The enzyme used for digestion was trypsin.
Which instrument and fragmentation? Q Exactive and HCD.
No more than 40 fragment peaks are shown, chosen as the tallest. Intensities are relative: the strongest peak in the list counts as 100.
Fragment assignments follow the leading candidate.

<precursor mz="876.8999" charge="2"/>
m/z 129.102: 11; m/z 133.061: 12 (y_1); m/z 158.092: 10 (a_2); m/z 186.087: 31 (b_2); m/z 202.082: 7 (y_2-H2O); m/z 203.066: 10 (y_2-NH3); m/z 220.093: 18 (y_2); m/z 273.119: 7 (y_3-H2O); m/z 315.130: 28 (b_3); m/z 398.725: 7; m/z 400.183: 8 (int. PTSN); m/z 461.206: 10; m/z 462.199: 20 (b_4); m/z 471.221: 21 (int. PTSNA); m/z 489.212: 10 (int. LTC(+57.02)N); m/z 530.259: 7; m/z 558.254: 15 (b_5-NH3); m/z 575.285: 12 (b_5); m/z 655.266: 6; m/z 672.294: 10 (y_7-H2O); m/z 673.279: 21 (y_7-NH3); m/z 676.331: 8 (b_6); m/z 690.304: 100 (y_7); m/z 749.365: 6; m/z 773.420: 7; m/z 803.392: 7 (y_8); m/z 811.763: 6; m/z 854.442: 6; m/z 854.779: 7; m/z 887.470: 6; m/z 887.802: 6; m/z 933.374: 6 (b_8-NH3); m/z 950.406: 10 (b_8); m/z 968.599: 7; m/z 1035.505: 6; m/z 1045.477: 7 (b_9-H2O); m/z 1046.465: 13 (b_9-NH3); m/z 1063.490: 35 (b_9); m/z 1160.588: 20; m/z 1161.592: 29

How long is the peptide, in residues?
It contains 16 residues.

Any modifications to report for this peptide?
Yes, as follows: carbamidomethylation on C7.

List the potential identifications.
NAEFLTC(+57.02)NIPTSNASN
Match confidence: high, 99%
Other possibilities: none

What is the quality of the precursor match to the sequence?
Expected m/z 876.8965; deviation +3.9 ppm.

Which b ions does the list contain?
b2, b3, b4, b5, b6, b8 and b9.

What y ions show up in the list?
y1, y2, y7 and y8.

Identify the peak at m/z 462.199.
For m/z 462.199, the assignment is b_4: the first 4 residues (NAEF), charge 1+.